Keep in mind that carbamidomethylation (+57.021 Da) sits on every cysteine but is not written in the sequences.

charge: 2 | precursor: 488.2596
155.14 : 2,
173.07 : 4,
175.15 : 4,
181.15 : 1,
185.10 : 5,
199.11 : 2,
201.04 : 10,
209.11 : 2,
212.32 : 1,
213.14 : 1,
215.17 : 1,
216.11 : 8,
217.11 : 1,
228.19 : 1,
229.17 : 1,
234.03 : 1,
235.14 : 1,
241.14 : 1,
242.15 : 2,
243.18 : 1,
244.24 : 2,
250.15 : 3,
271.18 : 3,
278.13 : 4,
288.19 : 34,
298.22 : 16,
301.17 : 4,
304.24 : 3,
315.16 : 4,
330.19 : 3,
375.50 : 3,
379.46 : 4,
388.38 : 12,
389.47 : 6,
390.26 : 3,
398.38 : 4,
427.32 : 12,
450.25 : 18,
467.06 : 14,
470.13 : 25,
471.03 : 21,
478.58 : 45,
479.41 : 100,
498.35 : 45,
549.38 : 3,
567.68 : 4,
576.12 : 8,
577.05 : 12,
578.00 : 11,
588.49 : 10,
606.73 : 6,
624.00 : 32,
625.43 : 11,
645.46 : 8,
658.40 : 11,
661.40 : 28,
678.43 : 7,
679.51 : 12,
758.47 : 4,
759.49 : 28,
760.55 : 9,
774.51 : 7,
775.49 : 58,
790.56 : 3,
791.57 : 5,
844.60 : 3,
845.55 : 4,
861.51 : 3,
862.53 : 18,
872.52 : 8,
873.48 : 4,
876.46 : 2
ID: LSNYAELR[Label:13C(6)15N(4)] [confident, 99%]
Mods: a heavy SILAC label on R8; Error: -1.5 ppm; Intensity explained: 47%; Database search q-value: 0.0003; From protein: Oligopeptidase F (pepF, A0A0H3KGB8); Position in protein: 74-81
Fragment assignments: 185.10 = y1, 201.04 = b2, 298.22 = y2 or b3-NH3, 315.16 = b3, 388.38 = y6 2+, 427.32 = y3, 450.25 = a4, 479.41 = precursor-H2O 2+, 498.35 = y4, 549.38 = b5, 661.40 = y5, 678.43 = b6, 758.47 = y6-NH3, 774.51 = b7-NH3, 775.49 = y6, 791.57 = b7, 845.55 = y7-NH3, 862.53 = y7

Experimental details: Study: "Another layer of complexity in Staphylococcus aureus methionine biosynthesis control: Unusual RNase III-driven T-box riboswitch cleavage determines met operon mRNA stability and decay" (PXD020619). Species sampled: Staphylococcus aureus subsp. aureus str. Newman. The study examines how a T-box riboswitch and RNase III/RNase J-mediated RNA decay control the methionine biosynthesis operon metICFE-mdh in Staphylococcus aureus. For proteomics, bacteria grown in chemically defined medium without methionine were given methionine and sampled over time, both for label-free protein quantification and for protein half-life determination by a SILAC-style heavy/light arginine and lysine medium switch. Conditions of this sample: strain: Newman; material: cells; medium: chemically defined medium without methionine; treatment: methionine addition after methionine deprivation; dose: 10 mM methionine. The sample was digested using trypsin. Fragment m/z values are accurate only to about 0.5.